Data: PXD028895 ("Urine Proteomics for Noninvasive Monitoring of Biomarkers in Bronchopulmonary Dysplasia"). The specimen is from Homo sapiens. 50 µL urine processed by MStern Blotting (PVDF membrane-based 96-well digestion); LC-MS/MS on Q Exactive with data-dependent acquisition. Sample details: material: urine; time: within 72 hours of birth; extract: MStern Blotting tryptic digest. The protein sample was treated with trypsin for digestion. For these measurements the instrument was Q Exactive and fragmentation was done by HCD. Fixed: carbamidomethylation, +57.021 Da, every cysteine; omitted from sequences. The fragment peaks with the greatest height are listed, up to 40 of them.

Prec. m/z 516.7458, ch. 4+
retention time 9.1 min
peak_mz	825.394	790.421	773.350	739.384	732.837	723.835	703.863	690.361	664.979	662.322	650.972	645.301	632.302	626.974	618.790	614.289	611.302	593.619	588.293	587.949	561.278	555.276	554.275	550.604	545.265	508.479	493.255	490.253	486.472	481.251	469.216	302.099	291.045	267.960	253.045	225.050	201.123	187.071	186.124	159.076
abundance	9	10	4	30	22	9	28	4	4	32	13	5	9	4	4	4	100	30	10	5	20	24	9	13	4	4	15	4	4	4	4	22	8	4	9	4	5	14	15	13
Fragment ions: {"y6": 561.278, "y7": 662.322, "y8": 790.421, "y11++": 554.275, "y12++": 618.790, "y15++": 732.837, "y17++": 825.394, "y17+++": 550.604, "y18+++": 588.293, "y20+++": 664.979, "b2": 187.071, "b3": 302.099, "y7-NH3": 645.301, "y11-H2O++": 545.265, "y15-H2O++": 723.835, "a2": 159.076}
Peptide candidates:
* ADDLGKGGNEESTKTGNAGSR (prob. 99%)
Elemental formula: C80H134N28O36
Theoretical neutral mass: 2062.9516 Da
Intensity explained: 37%
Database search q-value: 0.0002
Protein's organism: Homo sapiens